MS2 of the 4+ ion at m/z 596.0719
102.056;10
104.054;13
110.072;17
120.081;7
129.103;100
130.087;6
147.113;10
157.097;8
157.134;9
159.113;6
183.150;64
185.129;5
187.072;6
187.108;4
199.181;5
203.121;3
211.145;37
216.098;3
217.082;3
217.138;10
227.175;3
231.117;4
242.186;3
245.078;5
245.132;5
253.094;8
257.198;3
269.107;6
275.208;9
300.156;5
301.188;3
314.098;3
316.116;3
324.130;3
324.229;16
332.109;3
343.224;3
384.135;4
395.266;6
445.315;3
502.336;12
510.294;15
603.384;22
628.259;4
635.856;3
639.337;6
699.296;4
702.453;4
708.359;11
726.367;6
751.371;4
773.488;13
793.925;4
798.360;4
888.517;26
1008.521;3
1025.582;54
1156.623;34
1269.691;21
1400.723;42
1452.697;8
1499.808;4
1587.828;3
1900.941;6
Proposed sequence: GVPILADESVMLMHDAVTGGLKK
Confidence: high
Modifications: none
Bond coverage: 14 of 22
Observed mass: 2380.258 Da
Marked peaks:
y1: 147.113
y2: 275.208
y4: 445.315
y5: 502.336
y6: 603.384
y7: 702.453
y8: 773.488
y9: 888.517
y10: 1025.582
y11: 1156.623
y12: 1269.691
y14: 1499.808
y15++: 793.925
b2: 157.097
y1-NH3: 130.087
y2-H2O: 257.198
a2: 129.103
LA-CO internal: 157.134
SV-CO internal: 159.113
PI-CO internal: 183.150
LA internal: 185.129
AD internal: 187.072
SV internal: 187.108
IL-CO internal: 199.181
VM-CO internal: 203.121
PI internal: 211.145
TGG internal: 216.098
ES internal: 217.082
ML-CO internal: 217.138
IL internal: 227.175
VM internal: 231.117
LK internal: 242.186
DE internal: 245.078
ML internal: 245.132
HD internal: 253.094
MH internal: 269.107
LAD internal: 300.156
DES-H2O internal: 314.098
ADE internal: 316.116
HDA internal: 324.130
PIL internal: 324.229
DES internal: 332.109
MHD internal: 384.135
PILA internal: 395.266
PILAD internal: 510.294
PILADE internal: 639.337
imm. E: 102.056
imm. M: 104.054
imm. H: 110.072

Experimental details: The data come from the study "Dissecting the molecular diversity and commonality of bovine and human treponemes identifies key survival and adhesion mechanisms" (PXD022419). Conditions of this sample: material: cell pellet. Protein cleavage by trypsin. The instrument used was Q Exactive.